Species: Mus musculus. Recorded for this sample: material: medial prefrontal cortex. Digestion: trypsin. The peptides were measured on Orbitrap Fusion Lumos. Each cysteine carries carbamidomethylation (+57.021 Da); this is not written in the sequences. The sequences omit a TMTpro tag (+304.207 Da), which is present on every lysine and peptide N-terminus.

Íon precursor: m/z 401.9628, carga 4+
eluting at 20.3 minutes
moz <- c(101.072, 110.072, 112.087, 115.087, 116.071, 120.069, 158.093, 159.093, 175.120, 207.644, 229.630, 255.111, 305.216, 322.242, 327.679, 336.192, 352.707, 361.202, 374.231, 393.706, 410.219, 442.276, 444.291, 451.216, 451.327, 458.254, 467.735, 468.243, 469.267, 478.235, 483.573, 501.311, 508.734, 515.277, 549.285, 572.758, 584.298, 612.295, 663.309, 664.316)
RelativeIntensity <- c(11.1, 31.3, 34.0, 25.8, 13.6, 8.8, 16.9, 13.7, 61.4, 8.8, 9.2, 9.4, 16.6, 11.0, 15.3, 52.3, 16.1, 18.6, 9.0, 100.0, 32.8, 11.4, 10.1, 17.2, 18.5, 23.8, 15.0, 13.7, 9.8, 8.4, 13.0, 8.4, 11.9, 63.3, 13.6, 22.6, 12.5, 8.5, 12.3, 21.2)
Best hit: RGADDDRGPWR [very high]
Elemental formula: C61[13C]7H106N22[15N]2O21
Calculated mass: 1603.8140 Da
Backbone bonds with an ion: 9 of 10
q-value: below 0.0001
From protein: Eukaryotic translation initiation factor 3 subunit A (Eif3a, P23116)
Location: 1101-1111
Measured neutral mass: 1603.822 Da
Assignments:
- immonium R-NH3, 112.087
- y1-NH3, 158.093
- immonium W, 159.093
- y1, 175.120
- y3^2, 229.630
- cleaved tag, 305.216
- y5-NH3^2, 327.679
- y5^2, 336.192
- b4^2, 352.707
- y2, 361.202
- y6^2, 393.706
- b5^2, 410.219
- y7^2, 451.216
- y3, 458.254
- b6^2, 467.735
- b2-NH3, 501.311
- y8^2, 508.734
- y4, 515.277
- y10^2, 572.758